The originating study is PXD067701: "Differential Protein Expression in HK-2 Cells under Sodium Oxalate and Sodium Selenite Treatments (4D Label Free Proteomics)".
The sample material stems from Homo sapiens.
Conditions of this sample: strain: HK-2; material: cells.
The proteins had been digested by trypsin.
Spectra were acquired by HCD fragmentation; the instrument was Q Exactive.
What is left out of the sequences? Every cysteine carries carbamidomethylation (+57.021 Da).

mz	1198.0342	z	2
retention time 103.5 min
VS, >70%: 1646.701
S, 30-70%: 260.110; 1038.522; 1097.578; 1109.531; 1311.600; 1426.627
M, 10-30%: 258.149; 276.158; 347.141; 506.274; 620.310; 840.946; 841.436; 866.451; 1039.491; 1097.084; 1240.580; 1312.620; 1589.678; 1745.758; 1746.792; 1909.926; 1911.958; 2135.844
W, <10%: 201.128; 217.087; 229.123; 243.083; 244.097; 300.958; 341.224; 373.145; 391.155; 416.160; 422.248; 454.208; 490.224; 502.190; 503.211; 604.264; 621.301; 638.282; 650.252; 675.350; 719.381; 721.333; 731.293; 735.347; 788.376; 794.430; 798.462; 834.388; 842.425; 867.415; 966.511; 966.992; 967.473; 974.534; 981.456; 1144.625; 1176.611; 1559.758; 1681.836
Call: MQSSSEVGYDAMAGDFVNMVEK (confident, 99%)
Monoisotopic mass: 2394.0178 Da
Precursor mass error: +15.1 ppm
Share of listed intensity explained: 50%
Backbone bonds with an ion: 15 of 21
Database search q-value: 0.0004
Organism: Homo sapiens
Order not shown by the fragments: M1-Q2, S4-E6, A13-G14, M19-V20, E21-K22
Annotated peaks: y2 at 276.158 | y4 at 506.274 | y5 at 620.310 | y6 at 719.381 | y7 at 866.451 | y8 at 981.456 | y10 at 1109.531 | y11 at 1240.580 | y12 at 1311.600 | y13 at 1426.627 | y14 at 1589.678 | y15 at 1646.701 | y16 at 1745.758 | b2 at 260.110 | b3 at 347.141 | b6 at 650.252 | y2-H2O at 258.149 | b2-NH3 at 243.083 | b4-H2O at 416.160 | b7-H2O at 731.293